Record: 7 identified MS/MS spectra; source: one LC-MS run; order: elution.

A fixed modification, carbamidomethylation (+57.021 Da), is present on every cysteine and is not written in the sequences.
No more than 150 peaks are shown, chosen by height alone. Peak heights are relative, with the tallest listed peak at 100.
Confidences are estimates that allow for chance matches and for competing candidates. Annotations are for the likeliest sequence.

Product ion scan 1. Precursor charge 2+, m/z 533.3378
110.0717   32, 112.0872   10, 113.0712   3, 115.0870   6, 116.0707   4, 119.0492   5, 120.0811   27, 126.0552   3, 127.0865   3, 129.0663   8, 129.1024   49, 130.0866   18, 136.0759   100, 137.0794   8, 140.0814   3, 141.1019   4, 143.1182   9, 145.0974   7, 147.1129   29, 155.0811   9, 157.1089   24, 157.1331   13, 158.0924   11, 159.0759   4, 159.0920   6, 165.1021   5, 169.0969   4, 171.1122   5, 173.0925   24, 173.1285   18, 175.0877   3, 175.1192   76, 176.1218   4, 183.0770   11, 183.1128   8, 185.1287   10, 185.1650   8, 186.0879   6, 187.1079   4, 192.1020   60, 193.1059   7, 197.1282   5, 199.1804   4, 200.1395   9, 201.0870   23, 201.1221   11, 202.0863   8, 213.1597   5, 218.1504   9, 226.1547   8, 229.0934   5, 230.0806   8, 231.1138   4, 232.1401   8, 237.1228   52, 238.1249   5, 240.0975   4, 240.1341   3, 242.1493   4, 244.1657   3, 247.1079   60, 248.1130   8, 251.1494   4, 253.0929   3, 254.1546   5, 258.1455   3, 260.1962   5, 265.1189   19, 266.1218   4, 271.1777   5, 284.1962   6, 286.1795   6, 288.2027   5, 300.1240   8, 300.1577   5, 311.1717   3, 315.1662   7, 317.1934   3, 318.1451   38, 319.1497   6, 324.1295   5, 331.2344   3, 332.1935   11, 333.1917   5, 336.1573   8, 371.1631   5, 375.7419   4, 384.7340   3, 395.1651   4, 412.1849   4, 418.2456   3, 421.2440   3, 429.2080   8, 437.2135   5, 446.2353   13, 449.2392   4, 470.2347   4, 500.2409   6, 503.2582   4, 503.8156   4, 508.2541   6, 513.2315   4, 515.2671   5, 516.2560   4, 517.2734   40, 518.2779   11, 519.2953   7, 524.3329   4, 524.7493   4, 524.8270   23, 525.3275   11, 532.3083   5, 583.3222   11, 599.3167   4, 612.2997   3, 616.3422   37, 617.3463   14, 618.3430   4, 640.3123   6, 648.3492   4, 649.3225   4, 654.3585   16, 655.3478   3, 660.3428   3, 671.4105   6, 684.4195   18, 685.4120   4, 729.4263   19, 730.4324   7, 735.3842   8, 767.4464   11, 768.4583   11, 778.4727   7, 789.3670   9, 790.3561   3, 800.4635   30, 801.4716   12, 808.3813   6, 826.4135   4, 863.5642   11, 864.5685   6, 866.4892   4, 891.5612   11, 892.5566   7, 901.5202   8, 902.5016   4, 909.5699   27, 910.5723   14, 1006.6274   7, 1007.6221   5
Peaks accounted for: [(175.1192, "y1 +R"), (288.2027, "y2 +L"), (684.4195, "y5 +PWL"), (909.5699, "y7 +PK"), (778.4727, "b6"), (891.5612, "b7 +L"), (157.1089, "y1-H2O"), (158.0924, "y1-NH3"), (271.1777, "y2-NH3"), (863.5642, "a7"), (524.3329, "p-H2O²⁺"), (524.8270, "p-NH3²⁺"), (112.0872, "immonium R-NH3"), (159.0920, "immonium W"), (176.1218, "y1 iso1"), (525.3275, "p-NH3²⁺ iso1"), (864.5685, "a7 iso1"), (892.5566, "b7 iso1"), (910.5723, "y7 iso1")]
Possible identities:
1) RPKPWLLR, probability 90%
Mods: none
Elemental formula: C51H84N16O9
Error: +0.3 ppm
Explained intensity: 17%
Bond coverage: 4 of 7
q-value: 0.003
Likely co-fragmented peptide: YTALVANNAK (2+), giving y1 147.1129, y2 218.1504, b2 265.1189, y3 332.1935, b3 336.1573, y4 446.2353, b4 449.2392, y5 517.2734, y6 616.3422, y7 729.4263, y8 800.4635

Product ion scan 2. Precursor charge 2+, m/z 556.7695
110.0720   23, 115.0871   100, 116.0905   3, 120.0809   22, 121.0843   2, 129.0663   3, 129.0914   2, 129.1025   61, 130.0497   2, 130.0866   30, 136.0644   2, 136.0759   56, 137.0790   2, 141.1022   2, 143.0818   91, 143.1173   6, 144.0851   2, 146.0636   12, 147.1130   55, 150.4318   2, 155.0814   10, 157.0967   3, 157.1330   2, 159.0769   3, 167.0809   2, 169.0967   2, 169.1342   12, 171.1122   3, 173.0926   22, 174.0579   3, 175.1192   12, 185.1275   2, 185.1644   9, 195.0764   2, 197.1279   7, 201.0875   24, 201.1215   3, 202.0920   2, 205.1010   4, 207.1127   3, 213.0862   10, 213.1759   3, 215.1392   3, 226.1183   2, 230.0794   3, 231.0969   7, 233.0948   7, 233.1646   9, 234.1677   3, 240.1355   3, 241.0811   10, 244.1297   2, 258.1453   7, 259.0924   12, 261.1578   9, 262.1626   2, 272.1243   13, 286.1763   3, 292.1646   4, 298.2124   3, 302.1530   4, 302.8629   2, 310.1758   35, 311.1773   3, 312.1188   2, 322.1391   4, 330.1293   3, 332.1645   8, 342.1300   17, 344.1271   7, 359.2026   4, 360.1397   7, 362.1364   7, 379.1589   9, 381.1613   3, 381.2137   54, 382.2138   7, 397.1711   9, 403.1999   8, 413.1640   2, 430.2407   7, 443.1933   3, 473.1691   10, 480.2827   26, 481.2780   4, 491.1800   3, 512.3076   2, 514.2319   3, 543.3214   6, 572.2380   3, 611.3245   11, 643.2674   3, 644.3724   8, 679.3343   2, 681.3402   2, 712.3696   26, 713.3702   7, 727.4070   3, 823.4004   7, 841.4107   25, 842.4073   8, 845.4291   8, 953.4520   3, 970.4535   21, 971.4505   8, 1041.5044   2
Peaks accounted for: [(147.1130, "y1 +K"), (310.1758, "y2 +Y"), (381.2137, "y3 +A"), (480.2827, "y4 +V"), (611.3245, "y5 +M"), (712.3696, "y6 +T"), (841.4107, "y7 +E"), (970.4535, "y8 +E"), (1041.5044, "y9 +A"), (143.0818, "b2 +AA"), (272.1243, "b3 +E"), (129.1025, "y1-H2O"), (130.0866, "y1-NH3"), (292.1646, "y2-H2O"), (823.4004, "y7-H2O"), (115.0871, "a2"), (244.1297, "a3"), (143.1173, "int. VA-CO"), (171.1122, "int. VA"), (173.0926, "int. AE-CO"), (201.0875, "int. AE"), (205.1010, "int. TM-CO"), (213.0862, "int. ET-H2O"), (231.0969, "int. ET"), (233.0948, "int. TM"), (241.0811, "int. EE-H2O"), (259.0924, "int. EE"), (302.1530, "int. MVA"), (312.1188, "int. AEE-H2O"), (330.1293, "int. AEE"), (332.1645, "int. TMV"), (342.1300, "int. EET-H2O"), (344.1271, "int. ETM-H2O"), (360.1397, "int. EET"), (362.1364, "int. ETM"), (403.1999, "int. TMVA"), (491.1800, "int. EETM"), (136.0759, "immonium Y"), (116.0905, "a2 iso1"), (137.0790, "immonium Y iso1"), (144.0851, "b2 iso1"), (202.0920, "int. AE iso1"), (311.1773, "y2 iso1"), (382.2138, "y3 iso1"), (713.3702, "y6 iso1"), (842.4073, "y7 iso1"), (971.4505, "y8 iso1")]
Possible identities:
1) AAEETMVAYK, probability 99%
Mods: none
Elemental formula: C48H77N11O17S
Error: +2.2 ppm
Explained intensity: 74%
Bond coverage: 9 of 9
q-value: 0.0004

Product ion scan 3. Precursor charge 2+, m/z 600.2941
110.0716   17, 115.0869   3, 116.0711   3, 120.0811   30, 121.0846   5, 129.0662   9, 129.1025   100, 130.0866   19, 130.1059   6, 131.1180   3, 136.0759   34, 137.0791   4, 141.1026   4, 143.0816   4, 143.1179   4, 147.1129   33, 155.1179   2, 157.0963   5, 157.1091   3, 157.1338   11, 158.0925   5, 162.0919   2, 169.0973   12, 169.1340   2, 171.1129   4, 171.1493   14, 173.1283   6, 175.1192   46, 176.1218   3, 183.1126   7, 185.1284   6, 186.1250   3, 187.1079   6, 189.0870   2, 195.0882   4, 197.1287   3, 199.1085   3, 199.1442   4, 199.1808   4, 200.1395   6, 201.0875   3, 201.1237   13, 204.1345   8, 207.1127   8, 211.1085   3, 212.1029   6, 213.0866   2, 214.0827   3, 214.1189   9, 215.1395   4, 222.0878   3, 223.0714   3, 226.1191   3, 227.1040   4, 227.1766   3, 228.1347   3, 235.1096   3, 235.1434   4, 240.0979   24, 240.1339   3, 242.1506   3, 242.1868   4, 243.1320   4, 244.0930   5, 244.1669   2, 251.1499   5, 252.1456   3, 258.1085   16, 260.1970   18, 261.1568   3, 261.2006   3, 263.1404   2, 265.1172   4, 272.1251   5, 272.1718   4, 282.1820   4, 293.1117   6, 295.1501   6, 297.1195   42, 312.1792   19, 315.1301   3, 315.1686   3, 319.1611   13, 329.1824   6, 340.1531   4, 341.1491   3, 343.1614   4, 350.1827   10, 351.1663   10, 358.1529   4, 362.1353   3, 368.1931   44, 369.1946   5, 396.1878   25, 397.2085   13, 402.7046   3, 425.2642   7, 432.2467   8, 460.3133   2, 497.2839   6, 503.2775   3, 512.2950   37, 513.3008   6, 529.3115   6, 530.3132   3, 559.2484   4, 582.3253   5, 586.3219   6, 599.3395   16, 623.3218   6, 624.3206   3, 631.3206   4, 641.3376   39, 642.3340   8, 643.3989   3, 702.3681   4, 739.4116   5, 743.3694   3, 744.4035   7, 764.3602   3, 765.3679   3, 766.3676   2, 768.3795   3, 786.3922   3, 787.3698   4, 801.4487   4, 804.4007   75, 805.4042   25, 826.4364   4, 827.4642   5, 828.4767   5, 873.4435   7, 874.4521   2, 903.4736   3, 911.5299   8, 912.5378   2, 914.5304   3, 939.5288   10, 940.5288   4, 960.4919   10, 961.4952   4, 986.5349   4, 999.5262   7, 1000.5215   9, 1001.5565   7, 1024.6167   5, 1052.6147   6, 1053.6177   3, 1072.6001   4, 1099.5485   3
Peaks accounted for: [(175.1192, "y1 +R"), (312.1792, "y2 +H"), (425.2642, "y3 +I"), (512.2950, "y4 +S"), (641.3376, "y5 +E"), (804.4007, "y6 +Y"), (402.7046, "y6²⁺"), (903.4736, "y7 +V"), (960.4919, "y8 +G"), (240.0979, "b2 +[Gln->pyro-Glu]-QQ"), (297.1195, "b3 +G"), (396.1878, "b4 +V"), (559.2484, "b5 +Y"), (157.1091, "y1-H2O"), (158.0925, "y1-NH3"), (295.1501, "y2-NH3"), (623.3218, "y5-H2O"), (786.3922, "y6-H2O"), (787.3698, "y6-NH3"), (222.0878, "b2-H2O"), (223.0714, "b2-NH3"), (212.1029, "a2"), (368.1931, "a4"), (110.0716, "immonium H"), (136.0759, "immonium Y"), (137.0791, "immonium Y iso1"), (176.1218, "y1 iso1"), (369.1946, "a4 iso1"), (513.3008, "y4 iso1"), (624.3206, "y5-H2O iso1"), (805.4042, "y6 iso1"), (961.4952, "y8 iso1")]
Possible identities:
1) [Gln->pyro-Glu]-QQGVYESIHR, probability 99%
Mods: cyclisation to pyroglutamate on the N-terminus
Elemental formula: C52H78N16O17
Error: +0.5 ppm
Explained intensity: 40%
Bond coverage: 8 of 9
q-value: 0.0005

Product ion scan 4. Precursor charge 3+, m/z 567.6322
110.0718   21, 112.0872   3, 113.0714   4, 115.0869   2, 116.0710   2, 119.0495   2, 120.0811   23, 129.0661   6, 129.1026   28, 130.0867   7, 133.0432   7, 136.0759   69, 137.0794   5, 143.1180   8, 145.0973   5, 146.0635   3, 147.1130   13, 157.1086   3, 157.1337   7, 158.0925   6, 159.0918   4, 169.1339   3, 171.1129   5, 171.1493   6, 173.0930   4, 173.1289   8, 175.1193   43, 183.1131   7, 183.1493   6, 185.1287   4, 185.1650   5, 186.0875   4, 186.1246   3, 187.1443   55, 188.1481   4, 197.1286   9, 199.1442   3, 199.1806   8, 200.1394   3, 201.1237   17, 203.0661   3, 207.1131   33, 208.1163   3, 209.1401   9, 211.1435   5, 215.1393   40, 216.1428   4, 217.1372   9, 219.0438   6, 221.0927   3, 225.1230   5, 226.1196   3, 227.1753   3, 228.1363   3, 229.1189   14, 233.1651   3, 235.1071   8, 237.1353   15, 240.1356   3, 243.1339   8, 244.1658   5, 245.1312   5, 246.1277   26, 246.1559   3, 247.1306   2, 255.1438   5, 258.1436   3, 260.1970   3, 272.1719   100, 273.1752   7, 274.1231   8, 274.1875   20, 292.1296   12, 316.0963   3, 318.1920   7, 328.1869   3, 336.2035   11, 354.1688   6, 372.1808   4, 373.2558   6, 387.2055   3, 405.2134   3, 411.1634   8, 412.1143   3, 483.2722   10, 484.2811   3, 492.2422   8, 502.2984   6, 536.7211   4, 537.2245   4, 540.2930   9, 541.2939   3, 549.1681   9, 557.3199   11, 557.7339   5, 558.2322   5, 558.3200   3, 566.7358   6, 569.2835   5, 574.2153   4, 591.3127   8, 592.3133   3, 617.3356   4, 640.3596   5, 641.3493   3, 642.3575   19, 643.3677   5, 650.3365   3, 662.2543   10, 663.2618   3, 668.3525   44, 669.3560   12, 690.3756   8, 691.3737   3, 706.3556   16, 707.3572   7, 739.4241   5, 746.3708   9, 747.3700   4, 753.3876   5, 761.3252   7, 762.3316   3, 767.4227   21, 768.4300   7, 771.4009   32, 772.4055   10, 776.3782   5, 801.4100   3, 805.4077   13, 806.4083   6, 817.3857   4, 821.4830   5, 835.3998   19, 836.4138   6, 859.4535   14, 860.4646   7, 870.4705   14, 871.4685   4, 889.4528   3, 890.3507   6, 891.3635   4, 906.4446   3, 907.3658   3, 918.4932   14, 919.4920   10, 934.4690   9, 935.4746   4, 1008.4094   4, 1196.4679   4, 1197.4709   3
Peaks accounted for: [(175.1193, "y1 +R"), (274.1875, "y2 +V"), (373.2558, "y3 +V"), (934.4690, "y8"), (237.1353, "b2 +HV"), (336.2035, "b3 +V"), (483.2722, "b4 +F"), (540.2930, "b5 +G"), (668.3525, "b6 +Q"), (767.4227, "b7 +V"), (157.1086, "y1-H2O"), (158.0925, "y1-NH3"), (870.4705, "y8-CH4SO"), (318.1920, "b3-H2O"), (650.3365, "b6-H2O"), (209.1401, "a2"), (640.3596, "a6"), (739.4241, "a7"), (110.0718, "immonium H"), (112.0872, "immonium R-NH3"), (120.0811, "immonium F"), (541.2939, "b5 iso1"), (669.3560, "b6 iso1"), (768.4300, "b7 iso1"), (871.4685, "y8-CH4SO iso1"), (935.4746, "y8 iso1")]
Possible identities:
1) HVVFGQVIEGM[Oxidation]DVVR, probability 99%
Mods: oxidation on M11
Elemental formula: C75H121N21O22S
Error: +1.9 ppm
Explained intensity: 23%
Bond coverage: 9 of 14
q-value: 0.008

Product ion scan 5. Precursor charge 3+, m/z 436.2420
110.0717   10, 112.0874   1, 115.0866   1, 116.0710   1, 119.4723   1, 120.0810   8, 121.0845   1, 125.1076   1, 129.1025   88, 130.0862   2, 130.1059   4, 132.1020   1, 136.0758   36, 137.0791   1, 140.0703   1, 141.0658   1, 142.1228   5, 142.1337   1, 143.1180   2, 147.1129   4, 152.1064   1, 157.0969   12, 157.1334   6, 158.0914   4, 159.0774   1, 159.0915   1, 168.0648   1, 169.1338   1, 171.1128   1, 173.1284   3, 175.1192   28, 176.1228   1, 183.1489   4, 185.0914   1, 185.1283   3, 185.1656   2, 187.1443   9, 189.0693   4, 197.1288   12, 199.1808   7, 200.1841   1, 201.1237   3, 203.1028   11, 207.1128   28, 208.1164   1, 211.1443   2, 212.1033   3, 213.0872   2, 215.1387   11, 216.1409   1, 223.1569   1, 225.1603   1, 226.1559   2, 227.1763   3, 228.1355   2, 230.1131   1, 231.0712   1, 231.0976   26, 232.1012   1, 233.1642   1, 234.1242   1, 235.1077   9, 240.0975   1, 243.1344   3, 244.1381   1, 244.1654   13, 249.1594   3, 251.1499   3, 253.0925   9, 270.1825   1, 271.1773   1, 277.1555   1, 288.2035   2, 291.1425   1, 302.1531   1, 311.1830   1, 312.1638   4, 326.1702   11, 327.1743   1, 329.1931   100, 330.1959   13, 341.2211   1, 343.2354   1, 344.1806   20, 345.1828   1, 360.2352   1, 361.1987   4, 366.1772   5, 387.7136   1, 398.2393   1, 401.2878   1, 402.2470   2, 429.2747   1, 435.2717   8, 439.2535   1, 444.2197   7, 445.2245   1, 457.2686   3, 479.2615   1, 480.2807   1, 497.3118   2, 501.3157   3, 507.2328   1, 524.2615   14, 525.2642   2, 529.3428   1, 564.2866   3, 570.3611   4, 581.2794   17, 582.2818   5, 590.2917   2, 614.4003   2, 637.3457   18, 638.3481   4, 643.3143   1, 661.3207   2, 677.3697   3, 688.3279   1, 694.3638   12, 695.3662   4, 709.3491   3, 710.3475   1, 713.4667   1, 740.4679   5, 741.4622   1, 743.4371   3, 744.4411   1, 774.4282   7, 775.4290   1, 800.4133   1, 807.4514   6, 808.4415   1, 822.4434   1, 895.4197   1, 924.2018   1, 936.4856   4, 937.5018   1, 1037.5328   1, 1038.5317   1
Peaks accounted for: [(175.1192, "y1 +R"), (329.1931, "y3 +PG"), (444.2197, "y4 +D"), (581.2794, "y5 +H"), (291.1425, "y5²⁺"), (694.3638, "y6 +I"), (807.4514, "y7 +I"), (936.4856, "y8 +E"), (1037.5328, "y9 +T"), (171.1128, "b2 +GL"), (270.1825, "b3 +V"), (158.0914, "y1-NH3"), (311.1830, "y3-H2O"), (312.1638, "y3-NH3"), (143.1180, "a2"), (326.1702, "int. TEI-H2O"), (344.1806, "int. TEI"), (366.1772, "int. IHD"), (457.2686, "int. TEII"), (479.2615, "int. IIHD"), (110.0717, "immonium H"), (112.0874, "immonium R-NH3"), (176.1228, "y1 iso1"), (327.1743, "int. TEI-H2O iso1"), (330.1959, "y3 iso1"), (345.1828, "int. TEI iso1"), (445.2245, "y4 iso1"), (582.2818, "y5 iso1"), (695.3662, "y6 iso1"), (1038.5317, "y9 iso1")]
Possible identities:
1) GLVTEIIHDPGR, probability 98%
Mods: none
Elemental formula: C57H95N17O18
Error: +0.1 ppm
Explained intensity: 35%
Bond coverage: 9 of 11
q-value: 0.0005

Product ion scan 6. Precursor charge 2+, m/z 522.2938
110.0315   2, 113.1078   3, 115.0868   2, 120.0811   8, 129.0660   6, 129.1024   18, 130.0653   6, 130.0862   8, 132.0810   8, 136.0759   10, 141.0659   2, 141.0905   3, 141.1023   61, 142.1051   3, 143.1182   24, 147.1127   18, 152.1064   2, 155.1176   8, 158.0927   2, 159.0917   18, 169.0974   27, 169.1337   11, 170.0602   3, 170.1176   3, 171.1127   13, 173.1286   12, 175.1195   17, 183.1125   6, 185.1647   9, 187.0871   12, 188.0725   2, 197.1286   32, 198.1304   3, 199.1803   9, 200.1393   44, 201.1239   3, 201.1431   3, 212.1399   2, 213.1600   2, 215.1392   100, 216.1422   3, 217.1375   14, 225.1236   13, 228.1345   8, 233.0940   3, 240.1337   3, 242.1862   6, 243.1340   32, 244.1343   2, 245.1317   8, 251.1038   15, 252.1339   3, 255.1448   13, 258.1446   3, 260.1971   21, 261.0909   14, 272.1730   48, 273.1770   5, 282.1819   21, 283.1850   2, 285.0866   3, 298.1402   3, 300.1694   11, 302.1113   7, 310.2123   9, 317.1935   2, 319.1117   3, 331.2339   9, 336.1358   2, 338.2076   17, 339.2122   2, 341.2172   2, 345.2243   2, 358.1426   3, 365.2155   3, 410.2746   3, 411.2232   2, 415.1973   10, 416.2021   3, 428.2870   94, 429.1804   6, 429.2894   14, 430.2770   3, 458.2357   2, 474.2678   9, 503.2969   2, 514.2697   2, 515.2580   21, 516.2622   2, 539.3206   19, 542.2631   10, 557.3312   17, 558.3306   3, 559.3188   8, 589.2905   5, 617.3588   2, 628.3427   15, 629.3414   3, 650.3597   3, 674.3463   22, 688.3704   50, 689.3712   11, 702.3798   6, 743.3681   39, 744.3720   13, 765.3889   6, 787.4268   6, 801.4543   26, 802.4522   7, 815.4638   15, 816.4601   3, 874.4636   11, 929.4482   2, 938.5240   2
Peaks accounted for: [(147.1127, "y1 +K"), (260.1971, "y2 +L"), (331.2339, "y3 +A"), (428.2870, "y4 +P"), (557.3312, "y5 +E"), (688.3704, "y6 +M"), (801.4543, "y7 +I"), (243.1340, "b2 +EL"), (129.1024, "y1-H2O"), (130.0862, "y1-NH3"), (242.1862, "y2-H2O"), (410.2746, "y4-H2O"), (539.3206, "y5-H2O"), (225.1236, "b2-H2O"), (338.2076, "b3-H2O"), (215.1392, "a2"), (282.1819, "int. PAL"), (298.1402, "int. EPA"), (358.1426, "int. MEP"), (411.2232, "int. EPAL"), (429.1804, "int. MEPA"), (216.1422, "a2 iso1"), (283.1850, "int. PAL iso1"), (339.2122, "b3-H2O iso1"), (429.2894, "y4 iso1"), (558.3306, "y5 iso1"), (689.3712, "y6 iso1"), (802.4522, "y7 iso1")]
Possible identities:
1) ELIMEPALK, probability 99%
Mods: none
Elemental formula: C47H82N10O14S
Error: -0.2 ppm
Explained intensity: 40%
Bond coverage: 7 of 8
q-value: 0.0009

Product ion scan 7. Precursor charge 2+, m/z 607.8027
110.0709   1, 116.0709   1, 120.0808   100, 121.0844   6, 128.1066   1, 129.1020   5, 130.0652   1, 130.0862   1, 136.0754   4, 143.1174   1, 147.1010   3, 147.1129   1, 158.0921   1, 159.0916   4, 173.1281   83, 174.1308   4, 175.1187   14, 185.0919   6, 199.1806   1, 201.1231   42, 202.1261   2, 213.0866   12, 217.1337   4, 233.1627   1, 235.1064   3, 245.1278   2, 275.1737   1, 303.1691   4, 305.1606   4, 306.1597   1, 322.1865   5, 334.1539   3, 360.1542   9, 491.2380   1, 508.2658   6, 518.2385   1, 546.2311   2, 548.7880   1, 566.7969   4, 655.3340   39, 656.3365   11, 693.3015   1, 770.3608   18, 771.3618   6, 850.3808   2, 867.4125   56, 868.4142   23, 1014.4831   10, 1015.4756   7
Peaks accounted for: [(175.1187, "y1 +R"), (322.1865, "y2 +F"), (508.2658, "y3 +W"), (655.3340, "y4 +F"), (770.3608, "y5 +D"), (867.4125, "y6 +P"), (1014.4831, "y7 +F"), (201.1231, "b2 +SL"), (158.0921, "y1-NH3"), (305.1606, "y2-NH3"), (491.2380, "y3-NH3"), (850.3808, "y6-NH3"), (173.1281, "a2"), (185.0919, "int. PD-CO"), (213.0866, "int. PD"), (217.1337, "int. FP-CO"), (245.1278, "int. FP"), (306.1597, "int. FW-CO"), (334.1539, "int. FW"), (360.1542, "int. FPD"), (546.2311, "int. PDFW"), (693.3015, "int. PDFWF"), (120.0808, "immonium F"), (159.0916, "immonium W"), (121.0844, "immonium F iso1"), (174.1308, "a2 iso1"), (202.1261, "b2 iso1"), (656.3365, "y4 iso1"), (771.3618, "y5 iso1"), (868.4142, "y6 iso1")]
Possible identities:
1) SLFPDFWFR, probability 99%
Mods: none
Elemental formula: C62H79N13O13
Error: -1.0 ppm
Explained intensity: 91%
Bond coverage: 7 of 8
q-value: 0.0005

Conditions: Protease used: trypsin. Instrument | Q Exactive.